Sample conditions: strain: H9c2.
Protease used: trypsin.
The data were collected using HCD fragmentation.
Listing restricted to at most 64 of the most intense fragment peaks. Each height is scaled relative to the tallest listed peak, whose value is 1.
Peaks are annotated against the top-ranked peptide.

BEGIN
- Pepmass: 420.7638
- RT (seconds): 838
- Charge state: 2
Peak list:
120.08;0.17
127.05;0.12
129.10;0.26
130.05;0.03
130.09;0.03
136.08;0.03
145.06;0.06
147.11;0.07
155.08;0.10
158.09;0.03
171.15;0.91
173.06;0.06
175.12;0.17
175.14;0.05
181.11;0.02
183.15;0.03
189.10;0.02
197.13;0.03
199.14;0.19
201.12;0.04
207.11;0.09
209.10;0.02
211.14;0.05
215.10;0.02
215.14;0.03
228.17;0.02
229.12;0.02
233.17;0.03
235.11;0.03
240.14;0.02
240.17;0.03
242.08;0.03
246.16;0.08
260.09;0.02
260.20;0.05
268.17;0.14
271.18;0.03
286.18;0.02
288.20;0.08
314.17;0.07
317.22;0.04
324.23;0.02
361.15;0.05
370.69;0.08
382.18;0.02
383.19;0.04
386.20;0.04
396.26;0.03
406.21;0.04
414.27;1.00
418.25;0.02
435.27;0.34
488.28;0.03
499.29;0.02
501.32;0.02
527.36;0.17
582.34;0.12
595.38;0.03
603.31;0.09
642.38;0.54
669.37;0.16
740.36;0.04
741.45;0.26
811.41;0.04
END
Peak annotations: 147.11 = y1, 260.20 = y2, 317.22 = y3, 414.27 = y4, 527.36 = y5, 642.38 = y6, 741.45 = y7, 199.14 = b2, 314.17 = b3, 129.10 = y1-H2O, 130.09 = y1-NH3, 396.26 = y4-H2O, 171.15 = a2, 286.18 = a3, 155.08 = int. PG, 183.15 = int. IP-CO, 201.12 = int. DI-CO, 211.14 = int. IP, 215.10 = int. VD, 229.12 = int. DI, 268.17 = int. IPG, 383.19 = int. DIPG
Top candidate: VVDIPGLK (confidence 0.99)
Mods: none | Chemical formula: C39H69N9O11 | Calculated mass: 839.5117 Da | Intensity explained: 63% | Cleavages seen: 7 of 7 | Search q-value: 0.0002 | Precursor neutral mass: 839.513 Da